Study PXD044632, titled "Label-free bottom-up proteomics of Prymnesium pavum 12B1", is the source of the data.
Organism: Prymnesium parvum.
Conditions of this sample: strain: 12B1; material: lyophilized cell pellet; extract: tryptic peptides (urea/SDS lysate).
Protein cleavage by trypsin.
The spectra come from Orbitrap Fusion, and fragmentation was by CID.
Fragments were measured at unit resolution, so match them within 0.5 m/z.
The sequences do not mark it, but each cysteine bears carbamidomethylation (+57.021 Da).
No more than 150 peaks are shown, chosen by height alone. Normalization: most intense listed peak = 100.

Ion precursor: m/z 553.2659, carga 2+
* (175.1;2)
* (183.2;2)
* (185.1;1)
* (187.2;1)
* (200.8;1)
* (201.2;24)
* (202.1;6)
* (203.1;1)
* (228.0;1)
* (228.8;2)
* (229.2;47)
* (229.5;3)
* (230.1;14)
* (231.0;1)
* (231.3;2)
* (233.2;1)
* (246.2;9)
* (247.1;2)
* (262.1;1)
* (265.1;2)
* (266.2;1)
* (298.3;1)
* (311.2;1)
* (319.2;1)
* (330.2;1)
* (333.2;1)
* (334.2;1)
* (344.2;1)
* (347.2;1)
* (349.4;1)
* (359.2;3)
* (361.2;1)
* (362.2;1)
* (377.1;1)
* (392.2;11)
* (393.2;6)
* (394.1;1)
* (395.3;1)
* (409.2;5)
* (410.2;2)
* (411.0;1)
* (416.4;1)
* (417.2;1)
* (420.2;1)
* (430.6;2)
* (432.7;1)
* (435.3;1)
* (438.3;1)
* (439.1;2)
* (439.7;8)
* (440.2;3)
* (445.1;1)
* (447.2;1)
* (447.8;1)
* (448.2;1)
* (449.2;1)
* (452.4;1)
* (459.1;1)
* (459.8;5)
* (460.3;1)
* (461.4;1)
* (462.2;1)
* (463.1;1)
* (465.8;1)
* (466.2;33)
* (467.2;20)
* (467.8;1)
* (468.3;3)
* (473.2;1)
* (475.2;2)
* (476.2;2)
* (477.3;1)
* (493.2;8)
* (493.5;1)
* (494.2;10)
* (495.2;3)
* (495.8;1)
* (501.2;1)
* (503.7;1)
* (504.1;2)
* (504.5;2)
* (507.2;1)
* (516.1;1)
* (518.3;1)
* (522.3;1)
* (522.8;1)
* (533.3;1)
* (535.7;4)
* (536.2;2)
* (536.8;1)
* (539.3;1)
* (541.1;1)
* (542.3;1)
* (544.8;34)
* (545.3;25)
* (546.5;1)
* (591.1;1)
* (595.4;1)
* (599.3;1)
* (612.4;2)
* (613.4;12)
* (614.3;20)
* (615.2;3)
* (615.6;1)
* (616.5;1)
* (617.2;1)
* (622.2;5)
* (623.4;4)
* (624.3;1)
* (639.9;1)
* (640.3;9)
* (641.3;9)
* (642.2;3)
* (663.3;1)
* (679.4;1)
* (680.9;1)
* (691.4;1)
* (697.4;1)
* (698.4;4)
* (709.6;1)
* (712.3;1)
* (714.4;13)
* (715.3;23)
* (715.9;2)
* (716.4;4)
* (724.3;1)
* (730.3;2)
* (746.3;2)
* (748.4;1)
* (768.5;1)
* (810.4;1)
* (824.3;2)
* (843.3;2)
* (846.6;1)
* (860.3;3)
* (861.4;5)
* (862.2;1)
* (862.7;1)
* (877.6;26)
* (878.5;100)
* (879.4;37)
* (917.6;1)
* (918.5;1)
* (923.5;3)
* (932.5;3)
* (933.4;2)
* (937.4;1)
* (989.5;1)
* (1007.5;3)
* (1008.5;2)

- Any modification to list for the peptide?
  No modification to report.

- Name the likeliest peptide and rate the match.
  VEYTFGYAR
ID confidence: almost certain, 99%

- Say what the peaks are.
  y1 (175.1), a2 (201.2), b2 (229.2), y2 (246.2), b3 (392.2), y3 (409.2), y4 (466.2), b4-H2O (475.2), b4 (493.2), p-H2O^2 (544.8), y5 (613.4), b5-H2O (622.2), b5 (640.3), y6 (714.4), y7 (877.6)

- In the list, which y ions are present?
  y1, y2, y3, y4, y5, y6 and y7.